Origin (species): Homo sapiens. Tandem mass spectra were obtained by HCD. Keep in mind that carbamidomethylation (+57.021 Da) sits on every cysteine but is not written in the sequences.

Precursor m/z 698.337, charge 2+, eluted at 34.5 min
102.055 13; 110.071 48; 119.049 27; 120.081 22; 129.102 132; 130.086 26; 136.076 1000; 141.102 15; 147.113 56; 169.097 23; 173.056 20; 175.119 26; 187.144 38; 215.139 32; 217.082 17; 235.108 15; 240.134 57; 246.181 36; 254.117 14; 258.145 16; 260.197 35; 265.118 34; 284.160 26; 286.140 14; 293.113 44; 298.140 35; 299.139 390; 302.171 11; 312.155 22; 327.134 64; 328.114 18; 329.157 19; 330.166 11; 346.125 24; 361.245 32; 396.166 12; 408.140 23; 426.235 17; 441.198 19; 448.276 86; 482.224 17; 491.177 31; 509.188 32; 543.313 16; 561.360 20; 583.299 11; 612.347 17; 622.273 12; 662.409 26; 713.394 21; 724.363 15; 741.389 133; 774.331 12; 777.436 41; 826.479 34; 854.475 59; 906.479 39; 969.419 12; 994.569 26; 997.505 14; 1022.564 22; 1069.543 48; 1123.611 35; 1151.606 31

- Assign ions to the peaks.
  102.055  imm E
129.102  y1-H2O
130.086  y1-NH3
136.076  imm Y
147.113  y1
187.144  int(TI-CO)
215.139  int(TI)
217.082  int(DT)
260.197  y2
265.118  int(YE-CO)
284.160  int(TIS-H2O)
293.113  int(YE)
299.139  a2
302.171  int(TIS)
312.155  int(DTI-H2O)
327.134  b2
328.114  int(EDT-H2O)
330.166  int(DTI)
346.125  int(EDT)
361.245  y3
408.140  int(YED)
448.276  y4
509.188  int(YEDT)
561.360  y5
662.409  y6
777.436  y7
906.479  y8
1069.543  y9

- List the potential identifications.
  YYYEDTISTIK
ID confidence: 0.99
Other possibilities: none found

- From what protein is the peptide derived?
  Neutrophil cytosol factor 4 (NCF4, Q15080), residues 243 to 253.

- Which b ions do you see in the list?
  b2.

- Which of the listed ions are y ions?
  y1, y2, y3, y4, y5, y6, y7, y8 and y9.